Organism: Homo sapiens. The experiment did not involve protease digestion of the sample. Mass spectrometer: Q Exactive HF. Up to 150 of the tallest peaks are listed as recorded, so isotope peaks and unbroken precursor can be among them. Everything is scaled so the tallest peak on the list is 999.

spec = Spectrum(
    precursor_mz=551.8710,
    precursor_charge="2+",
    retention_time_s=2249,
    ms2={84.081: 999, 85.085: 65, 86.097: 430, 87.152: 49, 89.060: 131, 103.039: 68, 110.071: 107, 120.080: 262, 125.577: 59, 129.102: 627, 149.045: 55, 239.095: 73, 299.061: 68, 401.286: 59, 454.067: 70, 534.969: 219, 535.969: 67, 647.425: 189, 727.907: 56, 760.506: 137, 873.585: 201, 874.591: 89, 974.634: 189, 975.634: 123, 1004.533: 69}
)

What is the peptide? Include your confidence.
KTLLFVRLL - 0.99

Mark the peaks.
[(84.08, "immonium K-NH3"), (85.09, "immonium K-NH3 isotope"), (86.10, "immonium L/I"), (120.08, "immonium F"), (401.29, "y3"), (647.43, "y5"), (760.51, "y6"), (873.59, "y7"), (874.59, "y7 isotope"), (974.63, "y8"), (975.63, "y8 isotope")]

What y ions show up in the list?
y3, y5, y6, y7 and y8.

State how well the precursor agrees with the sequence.
The calculated value is m/z 551.8710, and the resulting error is 0.0 ppm.

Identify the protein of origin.
Signal recognition particle receptor subunit beta (SRPRB, Q9Y5M8), residues 77 to 85.

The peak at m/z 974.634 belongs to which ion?
Identity of m/z 974.634: y8 - the last 8 residues (TLLFVRLL), charge 1+.